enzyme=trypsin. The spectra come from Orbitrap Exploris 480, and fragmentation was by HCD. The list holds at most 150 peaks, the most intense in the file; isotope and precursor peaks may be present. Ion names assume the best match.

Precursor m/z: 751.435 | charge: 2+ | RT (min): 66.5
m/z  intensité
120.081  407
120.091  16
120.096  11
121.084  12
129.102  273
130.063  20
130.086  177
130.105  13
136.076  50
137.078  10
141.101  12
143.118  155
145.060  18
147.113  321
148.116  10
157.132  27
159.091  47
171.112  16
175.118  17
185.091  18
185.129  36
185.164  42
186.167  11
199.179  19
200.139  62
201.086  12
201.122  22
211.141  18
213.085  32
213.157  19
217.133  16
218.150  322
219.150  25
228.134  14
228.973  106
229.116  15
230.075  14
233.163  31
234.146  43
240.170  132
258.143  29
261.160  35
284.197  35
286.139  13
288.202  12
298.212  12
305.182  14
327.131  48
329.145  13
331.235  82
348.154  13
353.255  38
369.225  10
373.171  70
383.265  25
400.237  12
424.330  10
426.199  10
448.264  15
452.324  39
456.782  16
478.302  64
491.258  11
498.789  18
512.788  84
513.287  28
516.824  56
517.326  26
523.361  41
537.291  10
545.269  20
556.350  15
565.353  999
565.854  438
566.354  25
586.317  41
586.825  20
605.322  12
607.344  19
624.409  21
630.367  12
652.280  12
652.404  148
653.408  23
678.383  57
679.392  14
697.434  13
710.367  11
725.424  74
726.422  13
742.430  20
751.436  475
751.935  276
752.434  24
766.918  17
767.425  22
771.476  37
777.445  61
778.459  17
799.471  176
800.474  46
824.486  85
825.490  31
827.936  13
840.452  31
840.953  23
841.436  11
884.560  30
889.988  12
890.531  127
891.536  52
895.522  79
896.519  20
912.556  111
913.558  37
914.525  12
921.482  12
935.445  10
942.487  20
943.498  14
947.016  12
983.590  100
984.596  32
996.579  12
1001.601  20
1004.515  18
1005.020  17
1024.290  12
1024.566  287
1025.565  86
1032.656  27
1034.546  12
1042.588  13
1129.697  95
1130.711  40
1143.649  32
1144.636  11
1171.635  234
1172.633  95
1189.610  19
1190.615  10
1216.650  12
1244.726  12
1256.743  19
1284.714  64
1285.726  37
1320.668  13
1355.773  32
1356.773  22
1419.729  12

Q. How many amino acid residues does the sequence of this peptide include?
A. Peptide length = 14 residues.

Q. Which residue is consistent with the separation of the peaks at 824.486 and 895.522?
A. The step is 71.036; alanine (A) has residue mass 71.037 and matches it.

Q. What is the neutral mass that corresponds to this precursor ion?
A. 1500.855 Da, calculated as (m/z − 1.00728) × 2.

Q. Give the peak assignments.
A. 565.353 -> y10 2+ | 751.436 -> precursor 2+ | 565.854 -> y10 2+ 13C | 120.081 -> immonium F | 218.150 -> y2 | 147.113 -> y1 | 1024.566 -> b10 | 751.935 -> precursor 2+ 13C | 129.102 -> y1-H2O | 1171.635 -> b11 | 130.086 -> y1-NH3 | 143.118 -> int(GL-CO) | 652.404 -> int(PK(me)LVAE) | 240.170 -> int(PK(me)) | 890.531 -> y8 | 1129.697 -> y10 | 1172.633 -> b11 13C | 1025.565 -> b10 13C | 824.486 -> b8 | 512.788 -> b10 2+ | 331.235 -> y3 | 895.522 -> b9 | 725.424 -> b7 | 373.171 -> b4 | 1284.714 -> b12 | 478.302 -> y4 | 200.139 -> y2-H2O | 777.445 -> y7 | 678.383 -> y6 | 516.824 -> y9 2+ | 891.536 -> y8 13C | 185.164 -> int(LV-CO) | 586.317 -> b11 2+ | 523.361 -> int(PK(me)LVA) | 452.324 -> int(PK(me)LV) | 353.255 -> int(PK(me)L) | 1285.726 -> b12 13C | 185.129 -> int(LA) | 284.197 -> int(LVA) | 261.160 -> int(FL) | 213.085 -> int(DP) | 1355.773 -> b13 | 825.490 -> b8 13C | 233.163 -> int(FL-CO) | 258.143 -> b3 | 513.287 -> b10 2+ 13C | 157.132 -> int(LA-CO) | 1032.656 -> y9 | 517.326 -> y9 2+ 13C | 566.354 -> y10 2+ 13C2 | 752.434 -> precursor 2+ 13C2 | 653.408 -> int(PK(me)LVAE) 13C | 1356.773 -> b13 13C | 201.122 -> y2-NH3 | 742.430 -> precursor-H2O 2+ | 896.519 -> b9 13C | 607.344 -> y5 | 213.157 -> int(LV) | 145.060 -> b2 | 185.091 -> int(DP-CO) | 171.112 -> int(GL) | 448.264 -> b9 2+ | 556.350 -> y10-H2O 2+ | 229.116 -> int(LD) | 679.392 -> y6 13C | 130.105 -> y1-H2O 13C | 286.139 -> int(GLD) | 726.422 -> b7 13C | 348.154 -> int(AEF) | 201.086 -> int(AE) | 121.084 -> immonium F 13C | 1244.726 -> y11 | 186.167 -> int(LV-CO) 13C | 148.116 -> y1 13C

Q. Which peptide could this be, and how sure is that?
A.
1. SGLDPK(me)LVAEFLAK (confidence 90%)

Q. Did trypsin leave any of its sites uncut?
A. None present.

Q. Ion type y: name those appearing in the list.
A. y1, y2, y3, y4, y5, y6, y7, y8, y9, y10 and y11.

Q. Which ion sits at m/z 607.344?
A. m/z 607.344 is y5: the last 5 residues (EFLAK), charge 1+.